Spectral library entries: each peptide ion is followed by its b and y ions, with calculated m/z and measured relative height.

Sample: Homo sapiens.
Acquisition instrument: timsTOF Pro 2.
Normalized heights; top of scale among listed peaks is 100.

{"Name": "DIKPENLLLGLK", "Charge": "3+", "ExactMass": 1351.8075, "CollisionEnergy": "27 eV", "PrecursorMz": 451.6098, "peaks": [[317.218, 73, "y3"], [349.179, 93, "b6^2+"], [430.302, 42, "y4"], [498.808, 60, "y9^2+"], [543.386, 88, "y5"], [562.856, 62, "y10^2+"], [583.309, 55, "b5"], [656.471, 52, "y6"], [697.352, 100, "b6"], [770.513, 48, "y7"], [810.436, 50, "b7"], [923.520, 49, "b8"], [996.609, 36, "y9"]]}

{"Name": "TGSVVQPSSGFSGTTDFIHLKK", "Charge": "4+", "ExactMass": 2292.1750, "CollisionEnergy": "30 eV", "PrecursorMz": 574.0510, "peaks": [[275.208, 59, "y2"], [388.292, 44, "y3"], [444.245, 53, "b5"], [525.351, 37, "y4"], [551.816, 71, "y9^2+"], [572.304, 51, "b6"], [580.327, 72, "y10^2+"], [638.435, 72, "y5"], [725.888, 100, "y13^2+"], [769.404, 90, "y14^2+"], [785.503, 37, "y6"], [843.421, 34, "b9"], [861.446, 44, "y16^2+"], [900.530, 52, "y7"], [1246.679, 39, "y11"], [1393.659, 10, "b15"]]}

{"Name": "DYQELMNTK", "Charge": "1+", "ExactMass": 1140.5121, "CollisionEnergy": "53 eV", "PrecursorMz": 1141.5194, "peaks": [[362.203, 53, "y3"], [407.156, 74, "b3"], [493.244, 88, "y4"], [536.199, 100, "b4"], [606.328, 92, "y5"], [649.283, 48, "b5"], [735.371, 57, "y6"], [863.429, 39, "y7"], [894.366, 62, "b7"], [995.414, 46, "b8"], [1026.492, 39, "y8"]]}

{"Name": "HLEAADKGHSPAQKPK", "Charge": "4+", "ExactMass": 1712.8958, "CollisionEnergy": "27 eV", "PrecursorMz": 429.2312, "peaks": [[334.708, 100, "y6^2+"], [372.261, 62, "y3"], [451.230, 56, "b4"], [480.238, 90, "b9^2+"], [571.356, 46, "y5"], [596.825, 60, "y11^2+"], [607.799, 92, "b12^2+"], [668.409, 21, "y6"], [765.389, 43, "b7"], [784.402, 34, "b15^2+"]]}

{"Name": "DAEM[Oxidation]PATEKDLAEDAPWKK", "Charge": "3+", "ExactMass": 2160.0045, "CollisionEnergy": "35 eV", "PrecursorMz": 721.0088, "peaks": [[316.114, 80, "b3"], [463.149, 98, "b4"], [558.340, 78, "y4"], [629.377, 34, "y5"], [644.790, 53, "b12^2+"], [650.848, 88, "y11^2+"], [732.287, 100, "b7"], [744.404, 41, "y6"], [849.938, 82, "y15^2+"], [850.870, 21, "b16^2+"], [873.446, 64, "y7"], [923.456, 50, "y16^2+"], [944.484, 45, "y8"], [987.977, 56, "y17^2+"], [1057.568, 57, "y9"], [1104.451, 49, "b10"]]}

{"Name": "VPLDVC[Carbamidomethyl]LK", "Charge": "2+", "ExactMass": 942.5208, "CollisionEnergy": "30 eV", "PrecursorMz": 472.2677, "peaks": [[260.197, 50, "y2"], [425.239, 66, "b4"], [634.323, 3, "y5"], [747.407, 100, "y6"], [844.460, 35, "y7"]]}

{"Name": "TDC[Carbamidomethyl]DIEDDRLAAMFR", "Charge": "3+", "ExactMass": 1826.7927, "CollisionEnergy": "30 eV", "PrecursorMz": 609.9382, "peaks": [[217.082, 10, "b2"], [298.155, 7, "y5^2+"], [322.187, 2, "y2"], [377.113, 9, "b3"], [432.747, 29, "y7^2+"], [453.228, 6, "y3"], [490.261, 34, "y8^2+"], [492.139, 20, "b4"], [524.265, 10, "y4"], [547.774, 17, "y9^2+"], [560.714, 2, "b9^2+"], [595.302, 15, "y5"], [605.224, 10, "b5"], [612.296, 68, "y10^2+"], [617.256, 5, "b10^2+"], [652.775, 4, "b11^2+"], [668.838, 44, "y11^2+"], [688.293, 3, "b12^2+"], [708.386, 9, "y6"], [726.351, 55, "y12^2+"], [734.266, 3, "b6"], [806.366, 100, "y13^2+"], [827.348, 3, "b14^2+"], [849.293, 2, "b7"], [863.880, 41, "y14^2+"], [964.320, 4, "b8"], [979.514, 2, "y8"], [1094.541, 3, "y9"], [1120.421, 1, "b9"]]}

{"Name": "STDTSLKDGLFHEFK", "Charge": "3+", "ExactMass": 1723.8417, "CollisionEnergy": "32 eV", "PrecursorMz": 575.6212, "peaks": [[294.181, 31, "y2"], [304.114, 54, "b3"], [410.721, 40, "y6^2+"], [423.224, 67, "y3"], [439.232, 32, "y7^2+"], [496.745, 51, "y8^2+"], [509.756, 10, "b10^2+"], [560.283, 42, "y4"], [560.793, 54, "y9^2+"], [617.335, 45, "y10^2+"], [660.851, 100, "y11^2+"], [707.351, 46, "y5"], [711.375, 38, "y12^2+"], [716.341, 48, "b13^2+"], [768.888, 42, "y13^2+"], [819.412, 51, "y14^2+"], [820.435, 35, "y6"], [877.457, 22, "y7"], [992.484, 15, "y8"], [1120.579, 28, "y9"], [1165.573, 23, "b11"]]}

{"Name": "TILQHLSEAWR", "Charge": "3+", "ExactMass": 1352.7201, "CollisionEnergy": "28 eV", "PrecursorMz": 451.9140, "peaks": [[432.235, 69, "y3"], [449.730, 100, "y7^2+"], [513.759, 87, "y8^2+"], [561.278, 46, "y4"], [570.301, 91, "y9^2+"], [593.341, 37, "b5"], [626.844, 66, "y10^2+"], [648.310, 47, "y5"], [761.394, 67, "y6"], [898.453, 62, "y7"]]}

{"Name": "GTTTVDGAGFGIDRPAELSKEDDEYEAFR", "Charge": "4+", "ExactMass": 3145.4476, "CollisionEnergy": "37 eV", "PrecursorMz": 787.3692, "peaks": [[343.169, 67, "y5^2+"], [361.172, 65, "b4"], [393.224, 100, "y3"], [460.240, 58, "b5"], [522.267, 56, "y4"], [575.267, 62, "b6"], [632.289, 54, "b7"], [651.286, 55, "y10^2+"], [685.330, 82, "y5"], [694.802, 53, "y11^2+"], [751.344, 80, "y12^2+"], [758.873, 47, "b16^2+"], [760.347, 29, "b9"], [814.373, 50, "y6"], [815.865, 35, "y13^2+"], [879.936, 55, "b18^2+"], [899.910, 59, "y15^2+"], [907.416, 60, "b10"], [929.400, 22, "y7"], [977.961, 83, "y16^2+"], [1035.474, 50, "y17^2+"], [1044.427, 43, "y8"], [1120.527, 36, "y19^2+"], [1173.469, 64, "y9"], [1194.061, 43, "y20^2+"], [1222.572, 25, "y21^2+"], [1286.601, 21, "y23^2+"], [1301.564, 27, "y10"], [1388.596, 53, "y11"]]}

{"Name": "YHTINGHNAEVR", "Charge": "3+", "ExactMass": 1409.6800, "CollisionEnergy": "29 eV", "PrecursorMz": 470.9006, "peaks": [[274.187, 63, "y2"], [301.130, 100, "b2"], [363.188, 68, "y6^2+"], [403.230, 53, "y3"], [448.720, 94, "y8^2+"], [474.267, 14, "y4"], [504.736, 87, "b9^2+"], [505.262, 81, "y9^2+"], [515.261, 58, "b4"], [555.786, 76, "y10^2+"], [588.310, 64, "y5"], [624.316, 57, "y11^2+"], [629.304, 71, "b5"], [686.326, 24, "b6"], [725.369, 73, "y6"], [782.390, 41, "y7"], [896.433, 37, "y8"]]}

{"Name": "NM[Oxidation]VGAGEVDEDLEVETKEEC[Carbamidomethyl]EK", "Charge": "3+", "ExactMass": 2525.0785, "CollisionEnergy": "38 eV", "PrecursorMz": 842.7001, "peaks": [[262.086, 67, "b2"], [361.154, 85, "b3"], [418.175, 55, "b4"], [436.186, 22, "y3"], [489.213, 21, "b5"], [546.234, 16, "b6"], [565.229, 25, "y4"], [640.787, 15, "y10^2+"], [675.277, 21, "b7"], [694.271, 33, "y5"], [697.329, 18, "y11^2+"], [774.345, 20, "b8"], [819.364, 31, "y13^2+"], [822.366, 36, "y6"], [876.878, 11, "y14^2+"], [889.372, 33, "b9"], [923.414, 27, "y7"], [926.412, 65, "y15^2+"], [990.933, 10, "y16^2+"], [1018.415, 9, "b10"], [1019.444, 72, "y17^2+"], [1045.957, 20, "b19^2+"], [1052.456, 8, "y8"], [1054.962, 38, "y18^2+"], [1083.473, 100, "y19^2+"], [1133.007, 74, "y20^2+"], [1133.442, 10, "b11"], [1151.525, 10, "y9"], [1206.525, 19, "y21^2+"], [1280.568, 17, "y10"], [1393.651, 7, "y11"]]}

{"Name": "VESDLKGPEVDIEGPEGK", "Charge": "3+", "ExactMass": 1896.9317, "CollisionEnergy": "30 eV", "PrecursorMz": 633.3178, "peaks": [[229.118, 100, "b2"], [422.706, 45, "y8^2+"], [430.230, 25, "y4"], [478.240, 62, "b9^2+"], [487.251, 24, "y5"], [527.774, 4, "b10^2+"], [544.261, 81, "b5"], [585.288, 46, "y11^2+"], [616.294, 66, "y6"], [641.830, 70, "b12^2+"], [672.356, 28, "b6"], [677.846, 46, "y13^2+"], [706.351, 52, "b13^2+"], [729.378, 69, "y7"], [734.388, 17, "y14^2+"], [783.388, 56, "b15^2+"], [791.902, 67, "y15^2+"], [826.430, 19, "b8"], [835.418, 56, "y16^2+"], [844.405, 73, "y8"], [899.939, 43, "y17^2+"], [955.473, 35, "b9"], [1054.542, 58, "b10"], [1072.516, 36, "y10"], [1169.568, 4, "y11"], [1226.590, 25, "y12"], [1282.652, 30, "b12"], [1411.695, 65, "b13"], [1468.717, 21, "b14"]]}